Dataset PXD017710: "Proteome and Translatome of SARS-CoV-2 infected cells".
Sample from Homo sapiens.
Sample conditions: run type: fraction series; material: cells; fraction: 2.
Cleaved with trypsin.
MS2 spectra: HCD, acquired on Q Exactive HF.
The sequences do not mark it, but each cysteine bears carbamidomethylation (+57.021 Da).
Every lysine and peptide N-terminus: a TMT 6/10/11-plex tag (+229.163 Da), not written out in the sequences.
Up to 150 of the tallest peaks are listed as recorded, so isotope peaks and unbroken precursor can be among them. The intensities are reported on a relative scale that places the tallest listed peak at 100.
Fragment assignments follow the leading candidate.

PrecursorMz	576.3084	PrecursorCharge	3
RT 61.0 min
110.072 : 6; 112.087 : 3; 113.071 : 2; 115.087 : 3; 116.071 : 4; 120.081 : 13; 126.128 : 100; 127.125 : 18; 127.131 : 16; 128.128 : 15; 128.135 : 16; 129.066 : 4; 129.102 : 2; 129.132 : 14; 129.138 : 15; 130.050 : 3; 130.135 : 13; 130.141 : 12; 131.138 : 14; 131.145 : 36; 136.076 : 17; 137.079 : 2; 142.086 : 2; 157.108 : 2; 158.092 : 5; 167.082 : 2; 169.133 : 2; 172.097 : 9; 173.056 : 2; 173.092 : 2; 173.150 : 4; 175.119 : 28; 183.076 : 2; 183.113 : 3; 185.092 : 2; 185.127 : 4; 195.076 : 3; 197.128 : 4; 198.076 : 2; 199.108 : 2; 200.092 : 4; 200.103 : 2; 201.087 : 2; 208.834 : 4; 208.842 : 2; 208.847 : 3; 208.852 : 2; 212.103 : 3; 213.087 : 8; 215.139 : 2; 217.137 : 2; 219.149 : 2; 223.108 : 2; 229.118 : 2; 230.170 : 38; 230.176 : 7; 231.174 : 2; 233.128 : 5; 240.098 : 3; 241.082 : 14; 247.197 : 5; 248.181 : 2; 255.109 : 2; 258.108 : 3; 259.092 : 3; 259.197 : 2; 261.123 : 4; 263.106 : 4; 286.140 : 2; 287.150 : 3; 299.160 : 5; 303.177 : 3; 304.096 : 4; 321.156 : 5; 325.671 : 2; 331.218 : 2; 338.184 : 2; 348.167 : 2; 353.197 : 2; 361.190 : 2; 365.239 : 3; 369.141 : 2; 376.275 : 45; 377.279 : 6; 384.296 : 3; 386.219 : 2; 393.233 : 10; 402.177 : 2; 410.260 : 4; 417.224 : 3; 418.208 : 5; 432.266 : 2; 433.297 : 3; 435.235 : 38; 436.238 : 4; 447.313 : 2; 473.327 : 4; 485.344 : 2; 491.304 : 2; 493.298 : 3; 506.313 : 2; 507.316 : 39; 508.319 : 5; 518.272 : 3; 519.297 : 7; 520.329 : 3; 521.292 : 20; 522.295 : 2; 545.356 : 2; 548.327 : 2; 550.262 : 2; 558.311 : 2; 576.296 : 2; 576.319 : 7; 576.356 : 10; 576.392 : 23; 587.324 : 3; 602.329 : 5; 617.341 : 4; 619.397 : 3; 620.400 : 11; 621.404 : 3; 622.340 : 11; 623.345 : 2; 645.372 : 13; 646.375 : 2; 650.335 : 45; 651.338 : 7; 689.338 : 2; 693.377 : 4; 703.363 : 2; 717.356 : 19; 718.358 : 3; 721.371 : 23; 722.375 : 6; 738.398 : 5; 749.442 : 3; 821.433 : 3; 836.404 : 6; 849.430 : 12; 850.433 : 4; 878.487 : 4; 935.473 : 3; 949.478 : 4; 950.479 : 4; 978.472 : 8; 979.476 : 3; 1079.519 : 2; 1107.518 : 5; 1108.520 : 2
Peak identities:
376.28	y_1
507.32	y_2
620.40	y_3
749.44	y_4
878.49	y_5
393.23	b_1
521.29	b_2
650.34	b_3
721.37	b_4
849.43	b_5
978.47	b_6
1107.52	b_7
703.36	b_4-H2O
365.24	a_1
493.30	a_2
622.34	a_3
693.38	a_4
821.43	a_5
950.48	a_6
1079.52	a_7
136.08	immonium Y
230.17	cleaved tag
126.13	reporter ion
127.13	reporter ion
127.13	reporter ion
128.13	reporter ion
128.14	reporter ion
129.13	reporter ion
129.14	reporter ion
130.14	reporter ion
130.14	reporter ion
131.14	reporter ion
131.15	reporter ion
137.08	immonium Y isotope
231.17	cleaved tag isotope
377.28	y_1 isotope
508.32	y_2 isotope
522.30	b_2 isotope
621.40	y_3 isotope
623.35	a_3 isotope
651.34	b_3 isotope
722.38	b_4 isotope
850.43	b_5 isotope
979.48	b_6 isotope
1108.52	b_7 isotope
Proposed sequence: YQEAQEEIMK
Confidence: 0.99
Formula: C70[13C]8H125N15[15N]2O24S
Monoisotopic mass: 1725.9013 Da
Error: +1.2 ppm
Intensity explained: 58%
Bond coverage: 9 of 9
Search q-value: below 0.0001
Protein match: Ankycorbin (RAI14, Q9P0K7)
Organism: Homo sapiens
Measured neutral mass: 1725.903 Da
Order taken from the database: none